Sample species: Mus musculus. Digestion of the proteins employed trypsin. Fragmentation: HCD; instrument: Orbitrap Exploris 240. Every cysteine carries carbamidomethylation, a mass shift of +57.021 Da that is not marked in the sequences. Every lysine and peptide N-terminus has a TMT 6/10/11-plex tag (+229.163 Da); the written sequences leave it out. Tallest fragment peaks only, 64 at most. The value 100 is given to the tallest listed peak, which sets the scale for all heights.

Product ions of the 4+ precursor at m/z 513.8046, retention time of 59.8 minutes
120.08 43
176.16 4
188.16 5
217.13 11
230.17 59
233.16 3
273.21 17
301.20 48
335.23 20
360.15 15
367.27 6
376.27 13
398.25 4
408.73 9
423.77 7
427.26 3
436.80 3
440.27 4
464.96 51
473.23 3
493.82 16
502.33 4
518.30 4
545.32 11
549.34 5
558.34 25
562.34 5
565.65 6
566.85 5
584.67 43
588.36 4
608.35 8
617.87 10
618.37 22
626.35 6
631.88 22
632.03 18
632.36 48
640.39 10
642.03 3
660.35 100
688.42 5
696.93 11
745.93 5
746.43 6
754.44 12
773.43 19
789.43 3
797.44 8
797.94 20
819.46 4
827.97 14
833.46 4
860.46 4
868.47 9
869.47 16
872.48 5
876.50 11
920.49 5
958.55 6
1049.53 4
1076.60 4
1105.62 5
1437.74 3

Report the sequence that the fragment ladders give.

The precursor's neutral mass is 2051.189 Da, given m/z 513.8046 and charge 4+.

Reading the b ions from the N-terminus, with a proton (1.007) as the start:
b1 301.20: +300.19 = A with the terminal +229.16
b2 398.25: +97.05 = P
b3 545.32: +147.07 = F
b4 660.35: +115.03 = D
b5 773.43: +113.08 = L/I
b6 920.49: +147.06 = F
b7 1049.53: +129.04 = E
From the last b ion to the whole peptide (MH+, less water): 984.66 = residues not identified by this step

Partial sequence: APFDLFE[984.66 Da]. L is written for L/I.

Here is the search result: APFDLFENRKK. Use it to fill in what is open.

NRK[+229.1629]K[+229.1629] accounts for the 984.66 gap (calc. 984.660).
Whole peptide: calculated 2051.214 Da, measured 2051.189.

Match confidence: 0.99
Labelled peaks: {"120.08": "Imm-F", "230.17": "cleaved tag", "273.21": "a(1)", "301.20": "b(1)", "335.23": "y(4)^3", "360.15": "int PFD", "367.27": "y(2)^2", "376.27": "y(1)", "398.25": "b(2)", "427.26": "y(6)^3", "436.80": "y(3)-17^2", "464.96": "y(7)^3", "473.23": "int PFDL", "493.82": "y(4)-17^2", "502.33": "y(4)^2", "545.32": "b(3)", "558.34": "y(5)-17^2", "566.85": "y(5)^2", "584.67": "y(10)^3", "631.88": "y(6)-17^2", "640.39": "y(6)^2", "660.35": "b(4)", "688.42": "y(7)-17^2", "696.93": "y(7)^2", "745.93": "y(8)-17^2", "746.43": "y(8)-17^2 iso1", "754.44": "y(8)^2", "773.43": "b(5)", "819.46": "y(9)-17^2", "827.97": "y(9)^2", "876.50": "y(10)^2", "920.49": "b(6)", "1049.53": "b(7)"}